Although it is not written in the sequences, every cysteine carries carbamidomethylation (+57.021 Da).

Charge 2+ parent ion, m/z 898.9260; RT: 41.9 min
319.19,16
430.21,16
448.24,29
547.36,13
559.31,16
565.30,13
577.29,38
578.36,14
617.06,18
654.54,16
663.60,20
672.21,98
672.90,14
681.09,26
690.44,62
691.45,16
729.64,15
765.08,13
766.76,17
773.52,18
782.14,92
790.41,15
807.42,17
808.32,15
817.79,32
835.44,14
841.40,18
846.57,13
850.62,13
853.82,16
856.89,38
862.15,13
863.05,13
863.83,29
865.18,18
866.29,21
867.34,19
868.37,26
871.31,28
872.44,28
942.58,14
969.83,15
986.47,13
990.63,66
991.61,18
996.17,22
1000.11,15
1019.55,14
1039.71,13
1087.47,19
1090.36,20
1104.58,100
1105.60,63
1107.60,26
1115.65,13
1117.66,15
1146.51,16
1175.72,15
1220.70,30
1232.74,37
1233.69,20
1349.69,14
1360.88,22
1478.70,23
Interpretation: YASDQKNNWIEEATK (prob. 99%)
Mods: none
Formula: C78H117N21O28
Monoisotopic mass: 1795.8377 Da
Explained intensity: 53%
Bonds covered: 10 of 14
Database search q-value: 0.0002
Protein's organism: Gallus gallus
Observed mass: 1795.837 Da
Order not fixed by the main ion series: S3-D4, N8-W9, A13-K15
Peak assignments:
319.19  y3
448.24  y4
547.36  b5-H2O
559.31  y5-H2O
565.30  b5
577.29  y5
578.36  y5 iso1
617.06  y10^2
681.09  y11^2
690.44  y6
691.45  y6 iso1
782.14  y13^2
790.41  b7-NH3
807.42  b7
817.79  y14^2
990.63  y8
991.61  y8 iso1
1104.58  y9
1105.60  y9 iso1
1107.60  b9
1220.70  b10
1232.74  y10
1233.69  y10 iso1
1349.69  b11
1360.88  y11
1478.70  b12

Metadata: Species: Gallus gallus. Sperm protein content of fertile (fertility above 70%) and subfertile (below 40%) meat-type roosters was compared by label-free GeLC-MS/MS. The aim was to find proteins linked to sperm fertilizing ability. Sample conditions: material: spermatozoa. enzyme=trypsin. Mass spectrometer: LTQ Orbitrap Velos. The fragment scans are low resolution (about ±0.5 m/z).